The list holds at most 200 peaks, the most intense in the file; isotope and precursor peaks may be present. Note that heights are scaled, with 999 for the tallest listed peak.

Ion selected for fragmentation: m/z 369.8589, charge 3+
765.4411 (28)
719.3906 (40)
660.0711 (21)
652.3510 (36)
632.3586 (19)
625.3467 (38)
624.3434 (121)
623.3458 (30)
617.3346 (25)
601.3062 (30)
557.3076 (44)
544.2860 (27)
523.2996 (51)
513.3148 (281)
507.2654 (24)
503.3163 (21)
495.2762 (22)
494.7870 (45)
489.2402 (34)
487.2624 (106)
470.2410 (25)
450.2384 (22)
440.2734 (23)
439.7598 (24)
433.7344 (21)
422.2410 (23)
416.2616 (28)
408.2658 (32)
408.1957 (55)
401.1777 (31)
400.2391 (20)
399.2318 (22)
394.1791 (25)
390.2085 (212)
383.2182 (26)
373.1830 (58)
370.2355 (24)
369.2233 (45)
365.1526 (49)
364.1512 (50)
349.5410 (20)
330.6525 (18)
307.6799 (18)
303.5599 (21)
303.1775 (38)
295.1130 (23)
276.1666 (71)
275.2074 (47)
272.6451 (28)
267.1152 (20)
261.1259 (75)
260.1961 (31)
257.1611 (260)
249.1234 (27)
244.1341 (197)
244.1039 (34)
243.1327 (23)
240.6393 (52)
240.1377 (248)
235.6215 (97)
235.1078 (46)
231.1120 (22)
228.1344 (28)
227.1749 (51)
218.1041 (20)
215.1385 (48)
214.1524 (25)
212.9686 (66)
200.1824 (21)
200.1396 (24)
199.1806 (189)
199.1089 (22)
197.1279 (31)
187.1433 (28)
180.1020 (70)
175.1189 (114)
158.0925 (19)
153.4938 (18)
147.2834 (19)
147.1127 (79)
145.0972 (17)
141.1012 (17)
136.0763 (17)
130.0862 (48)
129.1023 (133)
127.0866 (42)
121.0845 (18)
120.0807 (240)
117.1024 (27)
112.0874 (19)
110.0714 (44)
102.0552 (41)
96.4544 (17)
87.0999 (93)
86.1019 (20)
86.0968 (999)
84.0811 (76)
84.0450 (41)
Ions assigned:
- y1 +R, 175.1189
- y2 +T, 276.1666
- y3 +N, 390.2085
- y4 +P, 487.2624
- y4++, 244.1341
- y5 +G, 544.2860
- y5++, 272.6451
- y6 +G, 601.3062
- b2 +IM(+15.99), 261.1259
- b3 +F, 408.1957
- b4 +V, 507.2654
- y1-NH3, 158.0925
- y3-NH3, 373.1830
- y4-NH3, 470.2410
- y4-NH3++, 235.6215
- b2-CH4SO, 197.1279
- b6-CH4SO, 557.3076
- int M(+15.99)F-CO, 267.1152
- int M(+15.99)F, 295.1130
- int M(+15.99)FV, 394.1791
- L/I immonium, 86.0968
- R-NH3 immonium, 112.0874
- F immonium, 120.0807
- L/I immonium isotope, 87.0999
- F immonium isotope, 121.0845
ID: IM(+15.99)FVGGPNTR - very high, 99%
Mods: oxidation on M2 | Theoretical neutral mass: 1106.5543 Da | Precursor mass error: +0.5 ppm | Backbone bonds with an ion: 8 of 9 | Protein: 3-hydroxyanthranilate 3,4-dioxygenase (HAAO, Q0VCA8) | Position in protein: 34-43 | Measured neutral mass: 1106.555 Da | Order not fixed by the main ion series: I1-M2

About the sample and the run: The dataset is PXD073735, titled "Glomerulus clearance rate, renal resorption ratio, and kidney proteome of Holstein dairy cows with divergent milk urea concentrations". Material from Bos taurus was analysed. Conditions of this sample: strain: German Holstein; material: kidney cortex and medulla; medium: total mixed ration, 15% crude protein. enzyme=trypsin. The instrument in this experiment was Q Exactive HF.